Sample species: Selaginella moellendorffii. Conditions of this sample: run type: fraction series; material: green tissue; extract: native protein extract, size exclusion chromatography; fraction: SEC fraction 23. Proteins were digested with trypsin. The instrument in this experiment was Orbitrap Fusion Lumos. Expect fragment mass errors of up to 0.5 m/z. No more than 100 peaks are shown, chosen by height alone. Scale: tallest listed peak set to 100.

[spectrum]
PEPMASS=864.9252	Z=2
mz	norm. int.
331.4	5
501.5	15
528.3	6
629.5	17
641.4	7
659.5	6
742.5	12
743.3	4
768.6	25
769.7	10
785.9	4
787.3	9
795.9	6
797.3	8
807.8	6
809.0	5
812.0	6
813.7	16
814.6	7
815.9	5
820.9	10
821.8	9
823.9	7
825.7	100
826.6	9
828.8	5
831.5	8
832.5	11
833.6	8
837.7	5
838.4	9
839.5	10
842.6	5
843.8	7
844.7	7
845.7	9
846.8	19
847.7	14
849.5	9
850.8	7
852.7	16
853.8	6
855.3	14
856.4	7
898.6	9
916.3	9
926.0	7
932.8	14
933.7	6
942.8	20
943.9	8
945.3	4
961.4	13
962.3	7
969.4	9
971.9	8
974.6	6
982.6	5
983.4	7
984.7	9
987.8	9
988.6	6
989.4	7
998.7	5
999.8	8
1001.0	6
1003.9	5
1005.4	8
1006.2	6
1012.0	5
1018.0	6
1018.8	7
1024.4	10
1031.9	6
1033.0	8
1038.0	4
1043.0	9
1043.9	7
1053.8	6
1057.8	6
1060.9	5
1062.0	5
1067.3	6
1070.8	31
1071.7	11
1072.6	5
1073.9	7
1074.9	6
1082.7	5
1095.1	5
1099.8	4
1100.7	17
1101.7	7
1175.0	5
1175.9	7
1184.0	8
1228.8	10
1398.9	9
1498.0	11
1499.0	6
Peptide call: EDGDEIQEALQGLVGR
Confidence in the match: very high
Modified residues: none; Chemical formula: C71H117N21O29; Precursor error: +1.9 ppm; Backbone bonds with an ion: 9 of 15; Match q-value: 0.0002; Taxon: Selaginella moellendorffii; Observed mass: 1727.836 Da
Annotation:
- 1070.8: y10
- 942.8: y9
- 1100.7: b10
- 629.5: y6
- 813.7: y8
- 501.5: y5
- 742.5: y7
- 1071.7: y10 13C
- 1498.0: b14
- 1228.8: b11
- 1398.9: b13
- 943.9: y9 13C
- 1184.0: y11
- 814.6: y8 13C
- 1101.7: b10 13C
- 641.4: b6-H2O
- 1053.8: y10-NH3
- 1499.0: b14 13C
- 528.3: b5-H2O
- 659.5: b6
- 1082.7: b10-H2O
- 331.4: y3